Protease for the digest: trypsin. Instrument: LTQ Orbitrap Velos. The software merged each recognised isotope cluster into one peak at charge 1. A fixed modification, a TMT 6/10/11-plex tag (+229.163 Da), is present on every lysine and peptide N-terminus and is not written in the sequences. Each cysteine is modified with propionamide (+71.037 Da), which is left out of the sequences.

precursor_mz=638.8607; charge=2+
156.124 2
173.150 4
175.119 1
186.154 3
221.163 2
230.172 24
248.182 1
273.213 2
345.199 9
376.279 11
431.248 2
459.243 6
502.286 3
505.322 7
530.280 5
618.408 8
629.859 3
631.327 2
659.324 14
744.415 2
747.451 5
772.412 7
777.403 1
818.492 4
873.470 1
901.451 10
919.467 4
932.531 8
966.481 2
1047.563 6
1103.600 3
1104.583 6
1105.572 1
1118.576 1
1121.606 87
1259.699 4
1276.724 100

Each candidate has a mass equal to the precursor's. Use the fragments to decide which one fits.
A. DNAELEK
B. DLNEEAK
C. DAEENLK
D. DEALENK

Option A, DNAELEK. b and y ions matched: 12 for A, 4 for B, 5 for C and 4 for D.

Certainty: confident
Assigned peaks: 230.172 = whole tag, 345.199 = b1, 376.279 = y1, 431.248 = a2, 459.243 = b2, 502.286 = a3, 505.322 = y2, 530.280 = b3, 618.408 = y3, 629.859 = p-H2O 2+, 631.327 = a4, 659.324 = b4, 744.415 = a5, 747.451 = y4, 772.412 = b5, 818.492 = y5, 901.451 = b6, 932.531 = y6, 1276.724 = p